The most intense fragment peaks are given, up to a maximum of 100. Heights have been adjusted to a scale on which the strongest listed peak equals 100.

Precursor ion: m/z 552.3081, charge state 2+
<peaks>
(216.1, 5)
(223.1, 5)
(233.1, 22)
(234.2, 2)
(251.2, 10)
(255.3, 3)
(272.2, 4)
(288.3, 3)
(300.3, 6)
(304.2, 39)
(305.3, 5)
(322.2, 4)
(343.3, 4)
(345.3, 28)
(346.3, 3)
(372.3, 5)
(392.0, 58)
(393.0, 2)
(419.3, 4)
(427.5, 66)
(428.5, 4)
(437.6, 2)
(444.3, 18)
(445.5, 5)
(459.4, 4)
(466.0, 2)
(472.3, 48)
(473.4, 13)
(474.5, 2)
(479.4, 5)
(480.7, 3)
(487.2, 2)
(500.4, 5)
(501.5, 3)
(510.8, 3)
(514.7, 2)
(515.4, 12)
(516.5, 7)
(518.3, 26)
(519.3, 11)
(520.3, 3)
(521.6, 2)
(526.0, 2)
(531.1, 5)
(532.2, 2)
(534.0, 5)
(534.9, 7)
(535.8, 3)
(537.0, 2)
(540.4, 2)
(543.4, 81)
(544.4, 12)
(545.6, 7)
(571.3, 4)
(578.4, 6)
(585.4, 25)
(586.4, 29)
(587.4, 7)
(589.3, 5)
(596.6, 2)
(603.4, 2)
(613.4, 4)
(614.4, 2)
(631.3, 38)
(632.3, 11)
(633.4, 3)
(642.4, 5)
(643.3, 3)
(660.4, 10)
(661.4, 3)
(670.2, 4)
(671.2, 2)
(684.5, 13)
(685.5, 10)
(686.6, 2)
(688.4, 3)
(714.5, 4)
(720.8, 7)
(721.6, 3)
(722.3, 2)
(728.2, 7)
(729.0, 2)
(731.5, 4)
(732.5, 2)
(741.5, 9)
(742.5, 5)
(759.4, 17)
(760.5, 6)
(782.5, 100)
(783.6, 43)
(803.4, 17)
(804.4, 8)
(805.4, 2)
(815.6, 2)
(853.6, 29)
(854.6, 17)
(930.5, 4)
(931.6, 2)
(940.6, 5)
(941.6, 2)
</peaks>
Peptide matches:
1. YSAPVAAVPTK | almost certain
Molecular formula: C51H82N12O15
Theoretical neutral mass: 1102.6023 Da
Precursor error: -0.6 ppm
Intensity explained: 65%
Bond coverage: 8 of 10
Fragment assignments: 223.1 a2, 233.1 b2-18, 251.2 b2, 304.2 b3-18, 322.2 b3, 345.3 y3, 392.0 y8^2+, 419.3 b4, 427.5 y9^2+, 444.3 y4, 445.5 y4 iso1, 500.4 b5-18, 515.4 y5, 518.3 b5, 519.3 b5 iso1, 543.4 parent-18^2+, 571.3 b6-18, 586.4 y6, 587.4 y6 iso1, 589.3 b6, 642.4 b7-18, 660.4 b7, 661.4 b7 iso1, 685.5 y7, 686.6 y7 iso1, 741.5 b8-18, 742.5 b8-18 iso1, 759.4 b8, 760.5 b8 iso1, 782.5 y8, 783.6 y8 iso1, 853.6 y9, 854.6 y9 iso1, 940.6 y10, 941.6 y10 iso1

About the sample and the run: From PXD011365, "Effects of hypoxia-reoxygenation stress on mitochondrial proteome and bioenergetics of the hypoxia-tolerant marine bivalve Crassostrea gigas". Organism: Magallana gigas. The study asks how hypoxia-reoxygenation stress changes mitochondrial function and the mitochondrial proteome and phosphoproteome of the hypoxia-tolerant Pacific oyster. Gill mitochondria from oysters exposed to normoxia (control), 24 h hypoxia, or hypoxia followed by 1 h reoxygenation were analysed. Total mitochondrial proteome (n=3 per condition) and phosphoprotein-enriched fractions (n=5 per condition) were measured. The sample: material: gill mitochondria; extract: phosphoprotein-enriched mitochondrial proteins. Enzyme used for proteolysis: trypsin. Fragments were measured at unit resolution, so match them within 0.5 m/z.